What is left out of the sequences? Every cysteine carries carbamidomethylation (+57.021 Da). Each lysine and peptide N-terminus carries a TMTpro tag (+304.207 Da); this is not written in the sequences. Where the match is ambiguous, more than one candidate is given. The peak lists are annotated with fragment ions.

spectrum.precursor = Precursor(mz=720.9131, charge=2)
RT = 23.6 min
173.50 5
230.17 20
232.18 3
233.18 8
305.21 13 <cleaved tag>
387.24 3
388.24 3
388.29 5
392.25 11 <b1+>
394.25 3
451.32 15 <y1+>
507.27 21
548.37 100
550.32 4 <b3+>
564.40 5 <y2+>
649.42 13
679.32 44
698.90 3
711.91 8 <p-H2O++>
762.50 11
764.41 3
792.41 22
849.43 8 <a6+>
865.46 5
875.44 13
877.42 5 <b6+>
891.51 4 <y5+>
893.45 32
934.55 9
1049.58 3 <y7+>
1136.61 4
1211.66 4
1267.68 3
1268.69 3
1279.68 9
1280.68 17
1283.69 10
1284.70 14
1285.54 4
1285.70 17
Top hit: SASPDDIK 0.90
PTMs: only the fixed ones
Calculated mass: 1439.8117 Da
Precursor error: -0.0 ppm

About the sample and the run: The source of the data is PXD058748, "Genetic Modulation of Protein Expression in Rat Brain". The sample is from Rattus norvegicus. Recorded for this sample: material: whole brain. For digestion, trypsin was used. Data were collected with HCD fragmentation on Orbitrap Fusion.